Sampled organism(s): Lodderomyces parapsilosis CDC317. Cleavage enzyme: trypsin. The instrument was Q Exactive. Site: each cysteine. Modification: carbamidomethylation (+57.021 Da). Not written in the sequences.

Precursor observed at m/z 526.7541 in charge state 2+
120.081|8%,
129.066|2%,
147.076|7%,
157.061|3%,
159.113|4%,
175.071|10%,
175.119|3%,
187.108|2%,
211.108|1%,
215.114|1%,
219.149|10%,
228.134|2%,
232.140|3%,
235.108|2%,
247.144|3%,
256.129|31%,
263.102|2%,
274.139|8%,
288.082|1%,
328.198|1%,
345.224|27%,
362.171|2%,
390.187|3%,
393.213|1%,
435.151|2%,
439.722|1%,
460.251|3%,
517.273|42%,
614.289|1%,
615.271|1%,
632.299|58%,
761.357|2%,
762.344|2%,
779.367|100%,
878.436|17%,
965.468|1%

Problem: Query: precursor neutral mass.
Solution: Neutral mass: 1051.494 Da; formula: (m/z − 1.00728) × 2.

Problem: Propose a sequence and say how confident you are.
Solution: SSVFDGDLGR, 0.99

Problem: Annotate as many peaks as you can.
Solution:
y7 779.37
y6 632.30
y5 517.27
b3-H2O 256.13
y3 345.22
y8 878.44
b2 175.07
internal VF-CO 219.15
Imm-F 120.08
b3 274.14
a2 147.08
internal SV-CO 159.11
internal VF 247.14
b2-H2O 157.06
y1 175.12
y7++ 390.19
y2 232.14
y4 460.25
internal FD 263.10
y7-H2O 761.36
internal VFD 362.17
y7-NH3 762.34
internal SV 187.11
internal FDGD 435.15
internal FD-CO 235.11
internal DGD 288.08
y3-NH3 328.20
y6-H2O 614.29
y6-NH3 615.27
y2-NH3 215.11
y9 965.47
y8++ 439.72

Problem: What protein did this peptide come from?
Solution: MARVEL domain-containing protein (CPAR2_807950, G8BB22, Candida parapsilosis), residues 181 to 190.

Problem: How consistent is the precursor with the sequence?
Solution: Calculated m/z: 526.7540; error: +0.2 ppm.

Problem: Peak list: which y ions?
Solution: y1, y2, y3, y4, y5, y6, y7, y8 and y9.